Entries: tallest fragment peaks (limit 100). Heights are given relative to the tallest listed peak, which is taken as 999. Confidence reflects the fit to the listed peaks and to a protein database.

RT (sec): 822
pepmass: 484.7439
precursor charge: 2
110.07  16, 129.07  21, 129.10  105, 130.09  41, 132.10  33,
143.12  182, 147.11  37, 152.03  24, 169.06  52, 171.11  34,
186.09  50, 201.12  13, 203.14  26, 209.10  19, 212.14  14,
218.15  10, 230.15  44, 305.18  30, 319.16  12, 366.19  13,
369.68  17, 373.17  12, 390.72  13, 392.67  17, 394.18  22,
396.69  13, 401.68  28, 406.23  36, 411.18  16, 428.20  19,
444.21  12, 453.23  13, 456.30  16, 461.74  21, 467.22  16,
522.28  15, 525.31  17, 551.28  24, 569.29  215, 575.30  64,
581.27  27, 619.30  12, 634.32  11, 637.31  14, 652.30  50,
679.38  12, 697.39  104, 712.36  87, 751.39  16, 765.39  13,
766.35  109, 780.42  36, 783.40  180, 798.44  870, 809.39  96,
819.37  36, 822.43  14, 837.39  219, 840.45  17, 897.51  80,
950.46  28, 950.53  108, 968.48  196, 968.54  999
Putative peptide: GQAHKDEAL
Estimated probability: 99%
Alternatives: none close
Modified residues: none | Bonds covered: 7 of 8 | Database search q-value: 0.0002 | Measured neutral mass: 967.473 Da
Assigned peaks: {"837.39": "b8", "968.48": "p", "783.40": "y7", "766.35": "b7", "809.39": "a8", "712.36": "y6", "575.30": "y5", "169.06": "b2-NH3", "186.09": "b2", "819.37": "b8-H2O", "132.10": "y1", "203.14": "y2", "394.18": "b4", "110.07": "H immonium", "522.28": "b5", "637.31": "b6", "765.39": "y7-H2O", "366.19": "a4", "619.30": "b6-H2O", "319.16": "b6^2", "444.21": "int(KDEA)"}
Probable second peptide in the scan: AVTKYTSAK (2+, m/z 484.78): y1 147.11, b2 171.11, y2 218.15, y3 305.18, y4 406.23, y5 569.29, y6 697.39, y7 798.44, b8 822.43, y8 897.51

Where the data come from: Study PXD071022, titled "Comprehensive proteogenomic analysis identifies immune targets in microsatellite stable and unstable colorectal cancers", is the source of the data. In terms of species, the sample is from Homo sapiens. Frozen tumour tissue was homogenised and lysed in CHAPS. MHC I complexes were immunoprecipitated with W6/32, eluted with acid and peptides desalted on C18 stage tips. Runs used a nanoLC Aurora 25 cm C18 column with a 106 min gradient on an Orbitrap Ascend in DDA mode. Sample conditions: material: primary tumor tissue (colon); clinical group: gastrointestinal stromal tumor; extract: HLA class I peptides (W6/32 immunoprecipitation). Which protease was used? None; the peptides were measured undigested. The peptides were measured on Orbitrap Ascend.